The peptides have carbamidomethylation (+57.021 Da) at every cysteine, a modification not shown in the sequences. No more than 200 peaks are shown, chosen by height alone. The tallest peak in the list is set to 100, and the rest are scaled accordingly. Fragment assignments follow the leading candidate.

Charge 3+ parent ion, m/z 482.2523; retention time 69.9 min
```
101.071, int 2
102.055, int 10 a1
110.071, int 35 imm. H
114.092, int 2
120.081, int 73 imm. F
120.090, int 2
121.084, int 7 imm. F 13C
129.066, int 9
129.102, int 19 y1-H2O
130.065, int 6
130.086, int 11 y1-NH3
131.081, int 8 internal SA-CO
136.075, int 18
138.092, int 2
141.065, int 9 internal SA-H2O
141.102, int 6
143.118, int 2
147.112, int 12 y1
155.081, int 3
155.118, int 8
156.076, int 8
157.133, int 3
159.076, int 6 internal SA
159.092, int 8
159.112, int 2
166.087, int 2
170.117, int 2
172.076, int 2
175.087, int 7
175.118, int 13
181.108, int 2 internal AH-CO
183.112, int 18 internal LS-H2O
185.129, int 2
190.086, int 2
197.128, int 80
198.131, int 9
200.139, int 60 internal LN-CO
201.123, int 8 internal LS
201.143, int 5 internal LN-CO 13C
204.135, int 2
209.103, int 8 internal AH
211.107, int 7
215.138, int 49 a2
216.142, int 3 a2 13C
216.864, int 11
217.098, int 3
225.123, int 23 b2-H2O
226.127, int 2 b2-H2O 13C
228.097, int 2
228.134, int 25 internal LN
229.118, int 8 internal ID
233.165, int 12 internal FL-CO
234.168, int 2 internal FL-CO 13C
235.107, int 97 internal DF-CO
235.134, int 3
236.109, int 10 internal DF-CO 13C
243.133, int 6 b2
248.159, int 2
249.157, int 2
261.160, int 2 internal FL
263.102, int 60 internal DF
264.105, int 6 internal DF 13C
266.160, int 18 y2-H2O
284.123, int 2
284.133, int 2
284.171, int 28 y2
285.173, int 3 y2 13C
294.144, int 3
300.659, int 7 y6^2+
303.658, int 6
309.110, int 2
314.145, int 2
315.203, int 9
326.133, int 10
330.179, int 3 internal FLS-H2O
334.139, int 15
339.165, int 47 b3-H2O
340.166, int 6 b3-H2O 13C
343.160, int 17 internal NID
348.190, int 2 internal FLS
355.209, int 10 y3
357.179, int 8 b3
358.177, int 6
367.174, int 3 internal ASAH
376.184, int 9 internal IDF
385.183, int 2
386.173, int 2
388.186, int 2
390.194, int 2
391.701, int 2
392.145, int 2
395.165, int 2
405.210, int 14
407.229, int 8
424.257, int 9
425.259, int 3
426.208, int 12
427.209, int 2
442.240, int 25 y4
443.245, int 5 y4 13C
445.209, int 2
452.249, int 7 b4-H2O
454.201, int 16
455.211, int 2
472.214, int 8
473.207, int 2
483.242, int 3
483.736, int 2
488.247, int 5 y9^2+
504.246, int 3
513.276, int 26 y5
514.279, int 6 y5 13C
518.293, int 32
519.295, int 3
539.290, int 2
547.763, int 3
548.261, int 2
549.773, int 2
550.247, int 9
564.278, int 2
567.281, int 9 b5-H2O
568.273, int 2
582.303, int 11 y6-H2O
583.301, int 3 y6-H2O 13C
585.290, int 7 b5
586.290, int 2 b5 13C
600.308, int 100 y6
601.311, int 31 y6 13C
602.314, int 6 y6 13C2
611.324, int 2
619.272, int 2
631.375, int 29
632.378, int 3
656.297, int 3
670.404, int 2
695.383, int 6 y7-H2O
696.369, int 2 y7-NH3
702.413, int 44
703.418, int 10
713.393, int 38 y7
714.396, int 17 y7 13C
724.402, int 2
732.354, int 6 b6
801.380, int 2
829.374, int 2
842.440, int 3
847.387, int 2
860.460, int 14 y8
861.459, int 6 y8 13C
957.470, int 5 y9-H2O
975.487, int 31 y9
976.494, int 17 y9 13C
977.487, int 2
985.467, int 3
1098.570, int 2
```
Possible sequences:
* ELNIDFLSASAHK, high
Intensity explained: 67%
Protein: cysteine desulfurase (IGS65_002990, A0AAX1K4N9)
Position in protein: 188-200
Organism: Streptococcus mutans

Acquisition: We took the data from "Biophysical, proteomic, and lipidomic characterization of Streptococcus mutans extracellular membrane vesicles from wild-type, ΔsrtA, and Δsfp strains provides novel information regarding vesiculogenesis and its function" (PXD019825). Sample species: Streptococcus mutans serotype C. Sample conditions: material: cytoplasmic membrane; medium: Terleckyj defined medium; genotype: wild type. Digestion was done with trypsin. Acquisition instrument: Q Exactive HF.